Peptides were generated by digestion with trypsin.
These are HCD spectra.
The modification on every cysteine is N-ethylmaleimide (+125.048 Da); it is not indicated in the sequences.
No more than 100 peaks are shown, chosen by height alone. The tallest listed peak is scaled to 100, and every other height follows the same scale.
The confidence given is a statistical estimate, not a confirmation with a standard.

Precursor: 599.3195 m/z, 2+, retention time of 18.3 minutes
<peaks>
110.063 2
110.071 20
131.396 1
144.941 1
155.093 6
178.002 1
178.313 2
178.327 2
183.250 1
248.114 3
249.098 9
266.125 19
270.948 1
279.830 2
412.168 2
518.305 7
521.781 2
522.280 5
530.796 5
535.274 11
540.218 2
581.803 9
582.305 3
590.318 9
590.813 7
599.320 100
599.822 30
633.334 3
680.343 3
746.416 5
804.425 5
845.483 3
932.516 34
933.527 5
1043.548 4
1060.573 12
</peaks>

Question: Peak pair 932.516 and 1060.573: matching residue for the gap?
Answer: For a gap of 128.057, the match is glutamine (Q), with residue mass 128.059.

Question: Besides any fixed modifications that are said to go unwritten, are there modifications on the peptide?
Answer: No, nothing to report.

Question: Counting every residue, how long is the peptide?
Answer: 10 residues.

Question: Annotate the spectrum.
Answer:
ion	m/z
y4	518.305
y5	633.334
y6	746.416
y7	845.483
y8	932.516
y9	1060.573
y9++	530.796
b2	266.125
y9-NH3	1043.548
y9-H2O++	521.781
y9-NH3++	522.280
b2-H2O	248.114
b2-NH3	249.098
precursor-H2O++	590.318
precursor++	599.320
imm. H	110.071
precursor++ M+1	599.822
y8 M+1	933.527

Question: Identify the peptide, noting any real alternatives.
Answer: HQSVIDNTRK
Reliability: high

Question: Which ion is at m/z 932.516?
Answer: That's y8 at m/z 932.516, in other words the last 8 residues (SVIDNTRK), charge 1+.